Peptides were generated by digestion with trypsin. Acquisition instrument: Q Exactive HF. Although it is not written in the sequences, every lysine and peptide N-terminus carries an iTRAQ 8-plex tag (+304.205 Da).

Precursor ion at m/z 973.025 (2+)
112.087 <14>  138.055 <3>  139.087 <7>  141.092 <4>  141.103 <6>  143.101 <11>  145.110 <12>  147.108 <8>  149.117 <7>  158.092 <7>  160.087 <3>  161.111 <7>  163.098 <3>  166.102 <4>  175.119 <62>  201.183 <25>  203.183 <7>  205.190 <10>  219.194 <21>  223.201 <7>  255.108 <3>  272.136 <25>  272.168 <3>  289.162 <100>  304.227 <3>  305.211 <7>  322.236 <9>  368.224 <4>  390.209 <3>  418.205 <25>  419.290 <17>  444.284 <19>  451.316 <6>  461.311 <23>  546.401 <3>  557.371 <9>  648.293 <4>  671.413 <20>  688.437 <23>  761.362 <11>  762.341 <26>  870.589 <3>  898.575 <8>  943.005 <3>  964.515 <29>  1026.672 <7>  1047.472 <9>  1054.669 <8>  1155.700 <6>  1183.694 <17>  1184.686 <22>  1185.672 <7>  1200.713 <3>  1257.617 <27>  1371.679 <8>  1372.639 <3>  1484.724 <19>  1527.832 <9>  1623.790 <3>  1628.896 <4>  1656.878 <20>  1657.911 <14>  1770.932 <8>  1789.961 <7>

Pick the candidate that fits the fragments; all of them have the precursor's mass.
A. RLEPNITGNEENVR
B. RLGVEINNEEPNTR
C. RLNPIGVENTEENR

Candidate C.

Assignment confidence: very strong, 99%
Annotated peaks:
112.087 imm. R-17
158.092 y1-17
175.119 y1
272.136 y2-17
289.162 y2
305.211 tag ion
418.205 y3
461.311 b1
546.401 a2
557.371 b2-17
648.293 y5
671.413 b3-17
688.437 b3
762.341 y6
898.575 b5
964.515 prec-17^2
1026.672 a7
1047.472 y9
1054.669 b7
1183.694 b8
1257.617 y11
1484.724 y13
1527.832 b11
1628.896 a12
1656.878 b12
1770.932 b13